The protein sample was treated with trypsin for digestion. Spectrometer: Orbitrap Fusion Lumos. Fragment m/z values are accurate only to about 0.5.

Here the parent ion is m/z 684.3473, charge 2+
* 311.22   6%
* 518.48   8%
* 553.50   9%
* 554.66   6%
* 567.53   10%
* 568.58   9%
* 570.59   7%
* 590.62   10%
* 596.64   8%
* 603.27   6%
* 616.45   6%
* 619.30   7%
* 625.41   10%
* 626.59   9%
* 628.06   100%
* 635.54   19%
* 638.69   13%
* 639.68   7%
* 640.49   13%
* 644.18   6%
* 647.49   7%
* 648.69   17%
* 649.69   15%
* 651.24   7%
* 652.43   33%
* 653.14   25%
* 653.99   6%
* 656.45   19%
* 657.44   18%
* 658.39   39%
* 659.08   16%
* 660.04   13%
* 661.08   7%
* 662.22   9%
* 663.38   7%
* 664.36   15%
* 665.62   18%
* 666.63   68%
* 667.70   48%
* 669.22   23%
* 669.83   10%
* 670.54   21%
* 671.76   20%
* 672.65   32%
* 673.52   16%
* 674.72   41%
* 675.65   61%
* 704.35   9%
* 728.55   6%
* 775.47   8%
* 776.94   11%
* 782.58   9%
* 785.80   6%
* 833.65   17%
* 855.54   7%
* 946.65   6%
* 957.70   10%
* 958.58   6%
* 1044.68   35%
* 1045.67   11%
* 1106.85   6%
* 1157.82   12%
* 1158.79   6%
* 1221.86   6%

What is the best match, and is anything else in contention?
* IPISGM(+15.99)ISQYDK	near certain

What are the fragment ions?
- y4, 553.50
- y5, 640.49
- y9, 1044.68
- y11^2, 628.06
- b7, 728.55
- precursor-18^2, 675.65
- y9 13C, 1045.67

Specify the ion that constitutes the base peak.
That's y11^2 at m/z 628.06, in other words the last 11 residues (PISGMISQYDK), charge 2+.